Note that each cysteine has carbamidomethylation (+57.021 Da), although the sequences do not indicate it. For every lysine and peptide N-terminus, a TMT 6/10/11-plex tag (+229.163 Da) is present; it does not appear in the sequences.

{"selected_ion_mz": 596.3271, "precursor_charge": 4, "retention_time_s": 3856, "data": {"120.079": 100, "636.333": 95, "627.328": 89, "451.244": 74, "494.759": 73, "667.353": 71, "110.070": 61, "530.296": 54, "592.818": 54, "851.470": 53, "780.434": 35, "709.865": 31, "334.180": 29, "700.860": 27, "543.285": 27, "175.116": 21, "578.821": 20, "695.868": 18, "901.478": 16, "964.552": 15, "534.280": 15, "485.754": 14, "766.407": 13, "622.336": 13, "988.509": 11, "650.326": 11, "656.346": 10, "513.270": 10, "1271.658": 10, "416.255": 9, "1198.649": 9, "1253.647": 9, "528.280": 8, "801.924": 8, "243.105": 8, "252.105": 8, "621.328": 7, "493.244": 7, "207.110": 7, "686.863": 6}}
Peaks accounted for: imm F = 120.079, b10^2 = 636.333, b10-H2O^2 = 627.328, b6^2 = 451.244, b7^2 = 494.759, y5 = 667.353, imm H = 110.070, y4 = 530.296, b9^2 = 592.818, y7 = 851.470, y6 = 780.434, b11^2 = 709.865, y5^2 = 334.180, b11-H2O^2 = 700.860, b8^2 = 543.285, y1 = 175.116, b6 = 901.478, y8 = 964.552, b8-H2O^2 = 534.280, b7-H2O^2 = 485.754, b12^2 = 766.407, b7 = 988.509, y5-NH3 = 650.326, b16^3 = 656.346, y4-NH3 = 513.270, b10 = 1271.658, y3 = 416.255, y10 = 1198.649, b10-H2O = 1253.647, b13^2 = 801.924, internal NQ = 243.105, internal HN = 252.105, internal LHNQ = 493.244
Likeliest peptide: SREAIDSPVSFLALHNQIR
How sure: 0.99
Molecular formula: C102[13C]4H173N30[15N]O31
Theoretical neutral mass: 2381.3018 Da
Error: -9.4 ppm
Source protein: Regulator of nonsense transcripts 1 (Upf1, Q9EPU0)
Residues: 554-572
Species: Mus musculus
Observed mass: 2381.279 Da
Stretches of unproven order: S1-D6, Q17-I18

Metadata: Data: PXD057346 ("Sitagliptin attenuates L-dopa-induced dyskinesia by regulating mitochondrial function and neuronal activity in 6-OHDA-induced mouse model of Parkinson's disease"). Species: Mus musculus. Digestion protease: trypsin. The measurements used Orbitrap Exploris 240 as the mass spectrometer and HCD for fragmentation.